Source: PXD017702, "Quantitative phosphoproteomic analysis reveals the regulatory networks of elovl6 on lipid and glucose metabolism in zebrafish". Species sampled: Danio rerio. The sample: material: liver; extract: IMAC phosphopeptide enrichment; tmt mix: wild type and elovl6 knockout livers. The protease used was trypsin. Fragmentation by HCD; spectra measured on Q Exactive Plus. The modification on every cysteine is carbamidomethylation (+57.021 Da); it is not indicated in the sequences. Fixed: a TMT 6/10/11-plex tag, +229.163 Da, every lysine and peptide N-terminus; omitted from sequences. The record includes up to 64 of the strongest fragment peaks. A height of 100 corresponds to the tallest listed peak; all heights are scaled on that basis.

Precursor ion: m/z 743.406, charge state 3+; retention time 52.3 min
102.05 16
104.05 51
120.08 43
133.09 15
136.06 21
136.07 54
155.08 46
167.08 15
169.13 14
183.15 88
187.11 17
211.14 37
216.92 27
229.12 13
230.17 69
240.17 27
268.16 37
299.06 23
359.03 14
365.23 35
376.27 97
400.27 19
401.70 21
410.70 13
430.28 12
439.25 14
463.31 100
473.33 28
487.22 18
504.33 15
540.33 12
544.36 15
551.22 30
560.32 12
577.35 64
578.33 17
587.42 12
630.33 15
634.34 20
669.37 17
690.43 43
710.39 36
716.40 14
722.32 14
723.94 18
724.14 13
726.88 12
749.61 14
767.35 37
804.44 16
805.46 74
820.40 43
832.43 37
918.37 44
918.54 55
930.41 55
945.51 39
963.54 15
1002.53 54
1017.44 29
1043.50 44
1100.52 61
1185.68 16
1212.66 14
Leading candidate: AVS[+79.9663]AEYLGPILDLNSK
ID confidence: 0.99
Other possibilities: -
Modified residues: phosphorylation on S3
Chemical formula: C92[13C]8H165N20[15N]2O32P
Calculated monoisotopic mass: 2227.1907 Da
Bonds covered: 11 of 15
Taxon: Danio rerio
Measured neutral mass: 2227.196 Da
Order taken from the database: A1-V2, S3-E5, P9-I10
Peaks accounted for: 102.05 (imm. E); 136.07 (imm. Y); 155.08 (internal-GP); 183.15 (internal-PI-CO); 211.14 (internal-PI); 229.12 (internal-LD); 230.17 (whole tag); 268.16 (internal-LGP); 376.27 (y1); 400.27 (b2); 439.25 (internal-PILD); 463.31 (y2); 540.33 (b4-H3PO4); 560.32 (y3-NH3); 577.35 (y3); 669.37 (b5-H3PO4); 690.43 (y4); 767.35 (b5); 805.46 (y5); 832.43 (b6-H3PO4); 918.54 (y6); 930.41 (b6); 945.51 (b7-H3PO4); 1002.53 (b8-H3PO4); 1043.50 (b7); 1100.52 (b8); 1212.66 (b10-H3PO4)